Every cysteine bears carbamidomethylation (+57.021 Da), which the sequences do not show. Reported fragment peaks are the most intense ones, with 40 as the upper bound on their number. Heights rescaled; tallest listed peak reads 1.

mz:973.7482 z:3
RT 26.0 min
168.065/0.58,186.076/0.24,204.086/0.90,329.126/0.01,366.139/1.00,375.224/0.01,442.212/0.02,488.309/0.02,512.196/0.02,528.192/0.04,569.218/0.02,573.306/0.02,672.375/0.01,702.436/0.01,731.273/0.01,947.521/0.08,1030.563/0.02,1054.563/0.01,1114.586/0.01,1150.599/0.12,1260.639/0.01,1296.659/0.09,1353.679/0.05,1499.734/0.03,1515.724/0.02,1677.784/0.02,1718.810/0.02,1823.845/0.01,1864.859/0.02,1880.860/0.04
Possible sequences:
1) N[Glycan:HexNAc5Hex5Fuc1]MTLLVEK (fairly high, 90%)
PTMs: an N-glycan of composition HexNAc5Hex5Fuc1 on N1
Elemental formula: C117H199N15O67S
Matched intensity: 95%
Cleavages seen: 4 of 7
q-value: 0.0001
Precursor neutral mass: 2918.223 Da
Order not fixed by the main ion series: N1-M2, T3-L4, E7-K8
Peaks accounted for: HexNAc-2H2O at 168.065, HexNAc-H2O at 186.076, HexNAc at 204.086, b3-18 at 329.126, HexHexNAc at 366.139, y3 at 375.224, b4-18 at 442.212, y4 at 488.309, HexHexNAcFuc at 512.196, Hex2HexNAc at 528.192, b5 at 573.306, b6 at 672.375, y6 at 702.436, Y0 at 947.521, Y1 at 1150.599, Y1+Fuc at 1296.659, Y2 at 1353.679, Y2+Fuc at 1499.734, Y3 at 1515.724, Y4 at 1677.784

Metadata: Digestion enzyme: trypsin. Fragmentation was done with HCD.